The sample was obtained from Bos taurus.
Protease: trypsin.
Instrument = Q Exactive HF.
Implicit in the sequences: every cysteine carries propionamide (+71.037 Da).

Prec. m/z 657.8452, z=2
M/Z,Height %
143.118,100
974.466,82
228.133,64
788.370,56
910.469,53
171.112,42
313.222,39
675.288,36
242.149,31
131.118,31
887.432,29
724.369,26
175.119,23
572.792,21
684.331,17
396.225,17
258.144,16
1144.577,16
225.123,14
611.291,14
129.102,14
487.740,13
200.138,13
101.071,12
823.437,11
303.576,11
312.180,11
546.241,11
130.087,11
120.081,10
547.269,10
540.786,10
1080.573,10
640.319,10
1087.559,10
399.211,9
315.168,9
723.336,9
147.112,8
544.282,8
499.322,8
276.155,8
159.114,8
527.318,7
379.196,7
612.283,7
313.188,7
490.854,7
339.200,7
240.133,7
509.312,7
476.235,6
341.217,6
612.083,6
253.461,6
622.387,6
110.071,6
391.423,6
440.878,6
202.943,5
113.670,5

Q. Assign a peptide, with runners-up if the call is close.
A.
* GIGISVLEM[Oxidation]SHR	very strong, 99%

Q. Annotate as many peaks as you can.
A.
* 110.07 = imm(H)
* 143.12 = a2
* 171.11 = b2
* 175.12 = y1
* 200.14 = a3
* 228.13 = b3
* 240.13 = int GIS-H2O
* 258.14 = int GIS
* 312.18 = y2
* 313.22 = a4
* 341.22 = b4
* 399.21 = y3
* 487.74 = y8^2
* 499.32 = a6
* 509.31 = b6-H2O
* 527.32 = b6
* 544.28 = y9^2
* 546.24 = y4
* 572.79 = y10^2
* 611.29 = y5-CH4SO
* 622.39 = b7-H2O
* 675.29 = y5
* 724.37 = y6-CH4SO
* 788.37 = y6
* 823.44 = y7-CH4SO
* 887.43 = y7
* 910.47 = y8-CH4SO
* 974.47 = y8
* 1080.57 = y10-CH4SO
* 1087.56 = y9
* 1144.58 = y10

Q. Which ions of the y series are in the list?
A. y1, y2, y3, y4, y5, y6, y7, y8, y9 and y10.